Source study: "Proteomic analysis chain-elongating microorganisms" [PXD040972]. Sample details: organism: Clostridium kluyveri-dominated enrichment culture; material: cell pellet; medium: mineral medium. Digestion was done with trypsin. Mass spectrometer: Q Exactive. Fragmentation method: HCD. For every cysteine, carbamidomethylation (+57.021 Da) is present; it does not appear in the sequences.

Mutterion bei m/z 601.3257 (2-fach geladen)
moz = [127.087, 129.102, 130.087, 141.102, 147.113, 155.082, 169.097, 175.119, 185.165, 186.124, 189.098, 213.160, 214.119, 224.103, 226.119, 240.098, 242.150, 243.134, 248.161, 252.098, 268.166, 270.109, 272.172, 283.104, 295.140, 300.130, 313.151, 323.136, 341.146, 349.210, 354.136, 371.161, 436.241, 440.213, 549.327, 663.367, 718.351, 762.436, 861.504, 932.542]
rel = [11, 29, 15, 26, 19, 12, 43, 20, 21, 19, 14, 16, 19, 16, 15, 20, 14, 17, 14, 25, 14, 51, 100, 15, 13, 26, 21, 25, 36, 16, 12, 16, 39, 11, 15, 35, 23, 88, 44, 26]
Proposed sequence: DGPAVVNISTTK
Confidence in the match: confident, 99%
Close rivals: -
PTMs: none; Elemental formula: C51H88N14O19; Precursor error: +1.5 ppm; Explained intensity: 66%; Bonds covered: 9 of 11; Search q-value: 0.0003; Precursor neutral mass: 1200.637 Da
Annotated peaks: 127.087: internal-GP-CO | 129.102: y1-H2O | 130.087: y1-NH3 | 141.102: internal-PA-CO | 147.113: y1 | 155.082: internal-GP | 169.097: internal-PA | 186.124: internal-VN-CO | 214.119: internal-VN | 226.119: internal-GPA | 248.161: y2 | 252.098: b3-H2O | 268.166: internal-PAV | 270.109: b3 | 313.151: a4 | 323.136: b4-H2O | 341.146: b4 | 349.210: y3 | 436.241: y4 | 440.213: b5 | 549.327: y5 | 663.367: y6 | 762.436: y7 | 861.504: y8 | 932.542: y9